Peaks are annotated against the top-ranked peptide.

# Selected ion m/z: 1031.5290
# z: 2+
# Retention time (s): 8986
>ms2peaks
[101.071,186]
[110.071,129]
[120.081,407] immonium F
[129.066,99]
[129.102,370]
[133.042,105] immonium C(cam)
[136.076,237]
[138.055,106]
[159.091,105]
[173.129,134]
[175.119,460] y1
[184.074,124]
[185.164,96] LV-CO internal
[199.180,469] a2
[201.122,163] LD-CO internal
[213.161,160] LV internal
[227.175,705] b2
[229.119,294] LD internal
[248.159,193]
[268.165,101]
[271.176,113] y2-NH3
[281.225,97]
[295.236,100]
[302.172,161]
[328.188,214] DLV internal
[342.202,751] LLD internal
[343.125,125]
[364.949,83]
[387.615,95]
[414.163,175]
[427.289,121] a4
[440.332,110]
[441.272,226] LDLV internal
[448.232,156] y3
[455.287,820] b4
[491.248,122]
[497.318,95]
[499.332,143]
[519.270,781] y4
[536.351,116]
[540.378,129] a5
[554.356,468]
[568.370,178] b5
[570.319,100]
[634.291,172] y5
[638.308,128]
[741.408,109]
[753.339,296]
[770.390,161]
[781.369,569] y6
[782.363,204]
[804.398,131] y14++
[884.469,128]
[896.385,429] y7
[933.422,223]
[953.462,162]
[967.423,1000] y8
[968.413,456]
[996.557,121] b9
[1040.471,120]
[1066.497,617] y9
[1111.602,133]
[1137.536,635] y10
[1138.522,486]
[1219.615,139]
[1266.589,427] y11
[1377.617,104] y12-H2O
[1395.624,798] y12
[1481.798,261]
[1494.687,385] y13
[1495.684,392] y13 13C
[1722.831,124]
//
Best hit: ILLDLVEEAVADFDAC(+57.02)IR
Match confidence: firm, 98%
Lower-ranked matches: none
Mods: carbamidomethylation on C16
Molecular formula: C91H148N22O30S
Precursor mass error: -0.9 ppm
Matched intensity: 64%
Cleavages seen: 14 of 17
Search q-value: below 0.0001

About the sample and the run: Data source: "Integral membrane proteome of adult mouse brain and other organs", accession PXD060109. Source species: Mus musculus. Experimental condition: genotype: wild type; material: skeletal muscle; extract: integral membrane fraction (carbonate-extracted); time: adult. The digest was prepared with trypsin.